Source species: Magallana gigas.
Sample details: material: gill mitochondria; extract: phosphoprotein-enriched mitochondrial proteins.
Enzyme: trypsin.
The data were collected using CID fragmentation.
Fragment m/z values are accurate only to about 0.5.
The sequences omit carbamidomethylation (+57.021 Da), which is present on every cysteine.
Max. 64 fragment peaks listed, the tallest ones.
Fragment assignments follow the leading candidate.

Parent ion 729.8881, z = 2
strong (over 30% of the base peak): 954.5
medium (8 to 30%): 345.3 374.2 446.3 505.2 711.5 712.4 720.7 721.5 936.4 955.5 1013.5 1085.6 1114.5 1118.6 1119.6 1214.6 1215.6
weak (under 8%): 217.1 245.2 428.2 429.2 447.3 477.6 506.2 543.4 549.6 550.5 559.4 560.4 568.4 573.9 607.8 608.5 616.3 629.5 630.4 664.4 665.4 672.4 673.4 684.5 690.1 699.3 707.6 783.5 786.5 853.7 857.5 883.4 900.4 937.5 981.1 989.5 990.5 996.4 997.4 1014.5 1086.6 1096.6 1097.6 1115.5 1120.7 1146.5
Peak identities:
ion	m/z
y_3	345.3
y_4	446.3
y_5	559.4
y_6	672.4
y_7	786.5
y_8	857.5
y_9	954.5
y_10	1085.6
y_10++	543.4
y_11	1214.6
y_11++	607.8
b_2	245.2
b_3	374.2
b_4	505.2
b_8	900.4
b_9	1013.5
b_10	1114.5
y_4-H2O	428.2
y_9-H2O	936.4
b_8-NH3	883.4
b_10-H2O	1096.6
b_10-NH3	1097.6
a_2	217.1
prec-H2O++	720.7
y_4 isotope	447.3
b_4 isotope	506.2
y_9 isotope	955.5
b_9 isotope	1014.5
b_10 isotope	1115.5
y_11 isotope	1215.6
Best match: LMEMPANLLTPTK (confidence 99%)
Modifications: none
Chemical formula: C64H111N15O19S2
Calculated monoisotopic mass: 1457.7622 Da
Precursor error: -0.4 ppm
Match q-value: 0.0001
Neutral mass: 1457.762 Da
Residues the ladder does not order: L1-M2, P11-K13